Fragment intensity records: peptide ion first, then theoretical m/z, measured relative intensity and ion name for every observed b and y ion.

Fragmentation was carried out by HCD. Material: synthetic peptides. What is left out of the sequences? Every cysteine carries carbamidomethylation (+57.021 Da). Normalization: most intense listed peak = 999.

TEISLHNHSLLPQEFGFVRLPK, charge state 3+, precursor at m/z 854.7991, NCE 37
(147.113) 490 = y1
(231.098) 769 = b2
(244.166) 799 = y2
(466.733) 230 = b8 2+
(510.249) 360 = b9 2+
(612.419) 180 = y5
(759.488) 210 = y6
(795.400) 190 = b7
(816.509) 609 = y7
(932.458) 220 = b8
(963.577) 919 = y8
(1019.490) 280 = b9
(1092.620) 709 = y9
(1132.575) 300 = b10
(1220.679) 170 = y10
(1245.659) 180 = b11
(1317.731) 999 = y11

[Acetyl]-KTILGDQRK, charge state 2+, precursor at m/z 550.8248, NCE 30
(147.113) 60 = y1
(171.113) 420 = b1
(272.160) 270 = b2
(303.214) 40 = y2
(358.706) 120 = y6 2+
(385.245) 270 = b3
(415.248) 60 = y7 2+
(431.272) 639 = y3
(465.772) 669 = y8 2+
(477.772) 100 = b8 2+
(498.329) 130 = b4
(546.299) 100 = y4
(555.350) 20 = b5
(603.321) 999 = y5
(670.377) 150 = b6
(716.405) 959 = y6
(829.489) 350 = y7
(930.537) 420 = y8
(954.537) 20 = b8

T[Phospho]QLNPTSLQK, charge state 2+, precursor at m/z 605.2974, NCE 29
(147.113) 120 = y1
(275.171) 70 = y2
(310.080) 50 = b2
(337.198) 40 = y6 2+
(475.287) 60 = y4
(673.388) 829 = y6
(787.431) 999 = y7
(900.515) 420 = y8
(1028.573) 90 = y9

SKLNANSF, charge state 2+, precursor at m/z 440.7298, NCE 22
(166.086) 999 = y1
(216.134) 518 = b2
(253.118) 777 = y2
(314.674) 86 = b6 2+
(329.218) 86 = b3
(358.190) 271 = b7 2+
(367.161) 136 = y3
(397.214) 74 = y7 2+
(438.198) 123 = y4
(443.261) 358 = b4
(514.298) 284 = b5
(552.241) 86 = y5
(628.341) 432 = b6
(665.325) 234 = y6
(715.373) 752 = b7

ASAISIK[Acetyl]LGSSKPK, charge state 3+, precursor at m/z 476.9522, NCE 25
(159.076) 200 = b2
(230.114) 50 = b3
(244.166) 70 = y2
(302.177) 10 = y6 2+
(343.198) 30 = b4
(357.213) 30 = b7 2+
(358.719) 20 = y7 2+
(430.230) 20 = b5
(443.771) 80 = y8 2+
(500.314) 100 = y9 2+
(543.314) 20 = b6
(543.830) 689 = y10 2+
(546.325) 40 = y5
(600.372) 490 = y11 2+
(603.346) 220 = y6
(635.890) 999 = y12 2+
(679.406) 500 = y13 2+
(713.419) 20 = b7
(716.430) 150 = y7
(886.536) 80 = y8
(999.620) 10 = y9
(1086.652) 40 = y10

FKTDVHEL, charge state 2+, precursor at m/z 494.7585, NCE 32
(132.102) 135 = y1
(261.145) 175 = y2
(276.171) 324 = b2
(364.690) 216 = b6 2+
(398.203) 580 = y3
(421.224) 324 = y7 2+
(429.211) 203 = b7 2+
(492.245) 81 = b4
(497.272) 310 = y4
(591.314) 54 = b5
(612.299) 135 = y5
(713.346) 999 = y6
(728.373) 189 = b6
(841.441) 175 = y7
(857.415) 40 = b7

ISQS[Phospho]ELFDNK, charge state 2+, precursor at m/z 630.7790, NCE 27
(147.113) 340 = y1
(201.123) 460 = b2
(261.156) 959 = y2
(376.183) 709 = y3
(523.251) 999 = y4
(530.721) 519 = y8 2+
(574.237) 679 = y9 2+
(625.223) 100 = b5
(636.335) 549 = y5
(738.307) 80 = b6
(765.378) 330 = y6
(932.376) 569 = y7
(1000.402) 120 = b8
(1147.467) 919 = y9